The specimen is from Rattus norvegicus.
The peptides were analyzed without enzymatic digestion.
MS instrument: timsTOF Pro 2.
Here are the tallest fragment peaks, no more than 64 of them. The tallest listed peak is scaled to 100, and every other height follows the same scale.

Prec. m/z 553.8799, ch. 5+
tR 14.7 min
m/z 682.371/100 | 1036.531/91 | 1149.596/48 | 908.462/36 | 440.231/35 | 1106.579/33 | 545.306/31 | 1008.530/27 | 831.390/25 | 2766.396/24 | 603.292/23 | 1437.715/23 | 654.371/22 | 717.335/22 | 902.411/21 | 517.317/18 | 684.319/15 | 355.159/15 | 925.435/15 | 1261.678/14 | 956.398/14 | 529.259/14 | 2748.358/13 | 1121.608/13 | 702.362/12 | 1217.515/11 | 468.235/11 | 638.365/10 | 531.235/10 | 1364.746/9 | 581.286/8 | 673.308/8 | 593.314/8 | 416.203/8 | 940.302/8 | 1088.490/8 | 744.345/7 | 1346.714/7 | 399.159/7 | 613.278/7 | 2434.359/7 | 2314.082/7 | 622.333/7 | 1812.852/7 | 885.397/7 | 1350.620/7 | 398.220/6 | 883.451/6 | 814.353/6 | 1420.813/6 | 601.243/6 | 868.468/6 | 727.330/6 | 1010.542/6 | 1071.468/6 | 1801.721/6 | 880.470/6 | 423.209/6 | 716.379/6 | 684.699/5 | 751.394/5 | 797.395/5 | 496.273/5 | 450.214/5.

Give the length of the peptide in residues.
It contains 24 residues.

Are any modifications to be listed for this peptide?
None to report.

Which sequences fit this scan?
RQLFHPEQLITGKEDAANNYARGH (almost certain, 99%)

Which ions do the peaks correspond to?
440.231 is y4 | 603.292 is y5 | 717.335 is y6 | 831.390 is y7 | 416.203 is y7^2+ | 902.411 is y8 | 1088.490 is y10 | 1217.515 is y11 | 673.308 is y12^2+ | 545.306 is b4 | 682.371 is b5 | 908.462 is b7 | 1036.531 is b8 | 1149.596 is b9 | 423.209 is y4-NH3 | 814.353 is y7-NH3 | 885.397 is y8-NH3 | 956.398 is y9-NH3 | 1071.468 is y10-NH3 | 1346.714 is b11-NH3 | 702.362 is b12-NH3^2+ | 517.317 is a4 | 654.371 is a5 | 880.470 is a7 | 1008.530 is a8 | 1121.608 is a9 | 355.159 is internal-PEQ | 398.220 is internal-LFH | 468.235 is internal-PEQL